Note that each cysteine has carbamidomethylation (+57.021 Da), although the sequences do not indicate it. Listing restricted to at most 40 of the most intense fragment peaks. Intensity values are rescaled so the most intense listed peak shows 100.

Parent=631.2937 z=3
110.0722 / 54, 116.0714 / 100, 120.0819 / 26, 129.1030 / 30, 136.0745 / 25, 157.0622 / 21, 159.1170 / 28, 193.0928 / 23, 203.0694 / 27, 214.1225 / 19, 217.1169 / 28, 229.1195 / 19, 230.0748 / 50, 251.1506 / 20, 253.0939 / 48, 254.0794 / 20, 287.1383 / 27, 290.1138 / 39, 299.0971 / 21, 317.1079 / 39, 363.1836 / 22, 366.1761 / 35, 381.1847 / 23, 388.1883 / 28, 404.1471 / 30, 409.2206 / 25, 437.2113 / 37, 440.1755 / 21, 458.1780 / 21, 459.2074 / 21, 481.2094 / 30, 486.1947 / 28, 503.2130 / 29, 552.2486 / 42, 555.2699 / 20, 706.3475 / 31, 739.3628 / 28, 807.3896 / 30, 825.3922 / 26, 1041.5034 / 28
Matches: {"VSSDNVADLHDKYSGSTP": 0.60, "another sequence or form": 0.40}
Measured neutral mass: 1890.859 Da
Fragment matches: 110.0722 imm H; 116.0714 y1; 136.0745 imm Y; 217.1169 y2; 299.0971 int SDN-18; 317.1079 int SDN; 366.1761 int DLH; 437.2113 int ADLH; 503.2130 b5; 739.3628 y7

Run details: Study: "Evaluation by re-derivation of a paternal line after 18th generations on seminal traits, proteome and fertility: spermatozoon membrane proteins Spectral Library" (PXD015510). The sample was prepared from Oryctolagus cuniculus cuniculus. Conditions of this sample: strain: paternal line R; material: spermatozoa. The protease used was trypsin. Run on TripleTOF 5600.